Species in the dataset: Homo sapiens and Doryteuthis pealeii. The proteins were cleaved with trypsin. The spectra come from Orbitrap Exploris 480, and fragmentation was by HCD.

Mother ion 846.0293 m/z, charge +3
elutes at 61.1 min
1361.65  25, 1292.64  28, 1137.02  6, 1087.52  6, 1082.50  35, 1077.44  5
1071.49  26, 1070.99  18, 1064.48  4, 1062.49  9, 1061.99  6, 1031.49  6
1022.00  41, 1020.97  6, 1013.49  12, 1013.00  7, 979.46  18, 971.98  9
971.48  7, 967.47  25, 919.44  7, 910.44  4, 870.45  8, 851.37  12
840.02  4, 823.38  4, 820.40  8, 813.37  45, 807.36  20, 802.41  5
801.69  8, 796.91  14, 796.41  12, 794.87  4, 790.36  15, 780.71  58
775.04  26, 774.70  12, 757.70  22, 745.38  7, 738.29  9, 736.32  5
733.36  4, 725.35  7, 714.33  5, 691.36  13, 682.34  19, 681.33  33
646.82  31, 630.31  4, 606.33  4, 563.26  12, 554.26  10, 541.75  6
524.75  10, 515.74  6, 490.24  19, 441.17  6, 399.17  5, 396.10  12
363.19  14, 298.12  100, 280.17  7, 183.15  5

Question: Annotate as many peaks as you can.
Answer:
- 363.19: y3 +SEK
- 563.26: y5 +AE
- 691.36: y6 +K
- 820.40: y7 +E
- 967.47: y8 +F
- 1082.50: y9 +D
- 541.75: y9^2
- 1292.64: y11 +PI
- 646.82: y11^2
- 919.44: y15^2
- 1070.99: y18^2 +TSD
- 714.33: y18^3
- 790.36: y20^3 +PM
- 396.10: b3 +S(+79.97)PM
- 1077.44: b9
- 1064.48: y9-H2O
- 1361.65: y12-H3PO4
- 681.33: y12-H3PO4^2
- 745.38: y13-H3PO4^2
- 870.45: y15-H3PO4^2
- 910.44: y15-H2O^2
- 971.48: y17-H3PO4^2
- 1022.00: y18-H3PO4^2
- 1061.99: y18-H2O^2
- 1062.49: y18-NH3^2
- 1087.52: y19-H3PO4^2
- 298.12: b3-H3PO4
- 399.17: b4-H3PO4
- 738.29: b7-H3PO4
- 851.37: b8-H3PO4
- 979.46: b9-H3PO4
- 490.24: b9-H3PO4^2
- 736.32: b13-H3PO4^2
- 813.37: precursor-H3PO4^3
- 840.02: precursor-H2O^3
- 441.17: TSDH internal
- 971.98: y17-H3PO4^2 13C
- 1071.49: y18^2 13C

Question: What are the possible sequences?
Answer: S(+79.97)PMTSDHIKS(+79.97)PIDFEKAESEK, probability 99%